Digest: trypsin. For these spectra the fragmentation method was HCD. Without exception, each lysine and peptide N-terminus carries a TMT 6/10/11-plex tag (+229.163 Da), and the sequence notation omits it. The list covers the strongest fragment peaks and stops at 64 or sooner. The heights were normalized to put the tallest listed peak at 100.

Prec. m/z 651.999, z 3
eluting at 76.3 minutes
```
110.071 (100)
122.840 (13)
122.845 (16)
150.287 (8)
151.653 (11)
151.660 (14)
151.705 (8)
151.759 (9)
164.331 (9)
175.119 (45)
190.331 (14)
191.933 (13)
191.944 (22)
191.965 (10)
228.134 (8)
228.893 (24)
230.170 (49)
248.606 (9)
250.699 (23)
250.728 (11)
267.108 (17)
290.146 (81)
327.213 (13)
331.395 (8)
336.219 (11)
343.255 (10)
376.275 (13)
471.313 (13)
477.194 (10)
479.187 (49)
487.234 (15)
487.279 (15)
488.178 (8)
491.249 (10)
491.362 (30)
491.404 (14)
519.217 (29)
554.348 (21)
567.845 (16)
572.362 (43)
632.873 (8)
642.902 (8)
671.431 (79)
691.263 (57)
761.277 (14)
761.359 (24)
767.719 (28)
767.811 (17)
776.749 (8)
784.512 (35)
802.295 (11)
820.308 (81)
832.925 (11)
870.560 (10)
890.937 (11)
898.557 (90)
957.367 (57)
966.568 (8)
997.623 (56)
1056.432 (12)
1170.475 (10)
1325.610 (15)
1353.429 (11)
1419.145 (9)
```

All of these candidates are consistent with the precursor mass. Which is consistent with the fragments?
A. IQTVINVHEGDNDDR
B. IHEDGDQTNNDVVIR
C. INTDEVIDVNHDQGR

IQTVINVHEGDNDDR, candidate A. Count of matched b and y ions: 18 for A, 2 for B and 2 for C.

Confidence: very high, 99%
Fragment ions: 110.071 imm H; 175.119 y1; 228.134 int(IN); 230.170 cleaved tag; 267.108 int(HE); 290.146 y2; 343.255 b1; 471.313 b2; 479.187 y8++; 519.217 y4; 554.348 b3-H2O; 567.845 b8++; 572.362 b3; 671.431 b4; 691.263 y6; 784.512 b5; 802.295 y7-H2O; 820.308 y7; 832.925 b13++; 870.560 a6; 898.557 b6; 957.367 y8; 997.623 b7; 1056.432 y9; 1170.475 y10